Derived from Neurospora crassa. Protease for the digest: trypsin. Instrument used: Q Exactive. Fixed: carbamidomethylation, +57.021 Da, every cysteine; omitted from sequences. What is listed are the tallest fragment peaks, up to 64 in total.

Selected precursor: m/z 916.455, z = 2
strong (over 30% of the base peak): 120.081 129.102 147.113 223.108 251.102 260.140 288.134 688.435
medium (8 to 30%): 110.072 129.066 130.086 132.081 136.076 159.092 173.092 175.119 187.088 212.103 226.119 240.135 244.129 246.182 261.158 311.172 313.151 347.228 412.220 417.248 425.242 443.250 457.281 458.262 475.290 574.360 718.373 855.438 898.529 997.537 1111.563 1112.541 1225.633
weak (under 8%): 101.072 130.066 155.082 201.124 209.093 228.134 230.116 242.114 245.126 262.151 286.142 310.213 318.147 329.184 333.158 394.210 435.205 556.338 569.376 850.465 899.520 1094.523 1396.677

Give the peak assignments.
immonium Q 101.072; immonium F 120.081; y1-H2O 129.102; y1-NH3 130.086; immonium Y 136.076; y1 147.113; a2 223.108; y2 246.182; b2 251.102; internal-VQT-H2O 311.172; internal-VQT 329.184; y3 347.228; y4-H2O 457.281; y4-NH3 458.262; y4 475.290; y5-H2O 556.338; y5 574.360; y7 850.465; y8 997.537; y9 1111.563; y10 1225.633

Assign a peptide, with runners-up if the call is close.
SYIDKNNFEFVQTVK
Reliability: 0.90
Other candidates: none found

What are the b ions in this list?
b2.

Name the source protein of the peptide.
ATP-dependent RNA helicase cyt-19, mitochondrial (cyt-19, Q1K8F7), residues 289 to 303.

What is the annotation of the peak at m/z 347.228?
The ion y3 gives the peak at m/z 347.228; it corresponds to the last 3 residues (TVK), charge 1+.